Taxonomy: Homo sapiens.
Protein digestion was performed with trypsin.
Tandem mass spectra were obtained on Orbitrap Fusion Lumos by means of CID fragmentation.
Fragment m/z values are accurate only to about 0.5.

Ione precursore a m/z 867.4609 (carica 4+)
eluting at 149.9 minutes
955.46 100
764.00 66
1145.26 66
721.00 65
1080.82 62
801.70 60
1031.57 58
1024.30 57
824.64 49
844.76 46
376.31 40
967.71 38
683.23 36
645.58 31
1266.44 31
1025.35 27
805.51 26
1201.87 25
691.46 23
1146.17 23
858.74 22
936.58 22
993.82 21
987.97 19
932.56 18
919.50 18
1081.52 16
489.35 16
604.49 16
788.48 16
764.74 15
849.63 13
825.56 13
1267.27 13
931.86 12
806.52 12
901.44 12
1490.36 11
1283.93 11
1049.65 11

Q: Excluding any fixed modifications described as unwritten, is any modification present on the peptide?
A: Yes, the peptide carries a TMT 6/10/11-plex tag on the N-terminus, a TMT 6/10/11-plex tag on K3 and a TMT 6/10/11-plex tag on K25.

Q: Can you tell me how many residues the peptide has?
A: Residues: 25.

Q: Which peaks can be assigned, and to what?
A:
| m/z | ion |
|---|---|
| 376.31 | y1+ |
| 489.35 | y2+ |
| 604.49 | y3+ |
| 691.46 | y4+ |
| 805.51 | y5+ |
| 936.58 | y6+ |
| 824.64 | b11++ |
| 931.86 | b13++ |
| 1024.30 | b15++ |
| 1080.82 | b16++ |
| 1145.26 | b17++ |
| 1201.87 | b18++ |
| 1266.44 | b19++ |
| 788.48 | y5-NH3+ |
| 919.50 | y6-NH3+ |
| 901.44 | y14-H2O++ |
| 806.52 | y5+ 13C |

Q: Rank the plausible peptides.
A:
* [+229.1629]-GEK[+229.1629]PDEFESGISQALLELEMNSDLK[+229.1629] (0.99)

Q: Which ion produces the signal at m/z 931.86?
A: m/z 931.86 is assigned as b13++, that is, the first 13 residues (GEKPDEFESGISQ), charge 2+.